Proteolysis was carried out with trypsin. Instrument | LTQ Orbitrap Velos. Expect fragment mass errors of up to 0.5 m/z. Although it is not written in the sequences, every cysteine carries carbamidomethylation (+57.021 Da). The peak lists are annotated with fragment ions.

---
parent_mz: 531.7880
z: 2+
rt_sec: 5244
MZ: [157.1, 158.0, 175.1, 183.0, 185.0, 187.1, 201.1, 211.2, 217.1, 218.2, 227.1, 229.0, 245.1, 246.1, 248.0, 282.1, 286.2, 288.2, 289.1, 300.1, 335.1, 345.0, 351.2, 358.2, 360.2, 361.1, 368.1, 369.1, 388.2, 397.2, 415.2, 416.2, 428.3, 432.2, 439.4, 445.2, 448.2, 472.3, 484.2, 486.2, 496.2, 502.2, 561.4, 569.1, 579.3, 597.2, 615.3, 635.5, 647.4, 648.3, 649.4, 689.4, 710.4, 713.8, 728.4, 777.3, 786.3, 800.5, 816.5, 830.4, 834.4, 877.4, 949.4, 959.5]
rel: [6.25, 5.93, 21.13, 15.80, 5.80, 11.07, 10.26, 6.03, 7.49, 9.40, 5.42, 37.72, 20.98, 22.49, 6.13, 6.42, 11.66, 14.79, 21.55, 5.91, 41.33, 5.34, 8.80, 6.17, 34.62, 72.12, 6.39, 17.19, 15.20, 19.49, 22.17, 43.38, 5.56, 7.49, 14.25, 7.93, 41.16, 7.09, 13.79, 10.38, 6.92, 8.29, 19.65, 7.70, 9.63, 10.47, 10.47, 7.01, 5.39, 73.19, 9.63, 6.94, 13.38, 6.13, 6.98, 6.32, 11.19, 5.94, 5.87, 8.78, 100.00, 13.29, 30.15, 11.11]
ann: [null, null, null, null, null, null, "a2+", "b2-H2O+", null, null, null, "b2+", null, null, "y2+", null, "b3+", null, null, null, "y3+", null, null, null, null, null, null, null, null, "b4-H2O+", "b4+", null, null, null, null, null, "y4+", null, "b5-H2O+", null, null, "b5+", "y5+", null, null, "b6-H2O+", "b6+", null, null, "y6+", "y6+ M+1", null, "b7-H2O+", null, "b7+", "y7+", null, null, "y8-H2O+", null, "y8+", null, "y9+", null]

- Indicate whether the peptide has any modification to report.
  No modifications to list.

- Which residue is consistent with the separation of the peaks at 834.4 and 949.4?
  The match is aspartate (D): gap 115.0, residue mass 115.0.

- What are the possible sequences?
  LDGESILSTK
Certainty: firm, 99%

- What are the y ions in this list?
  y2, y3, y4, y5, y6, y7, y8 and y9.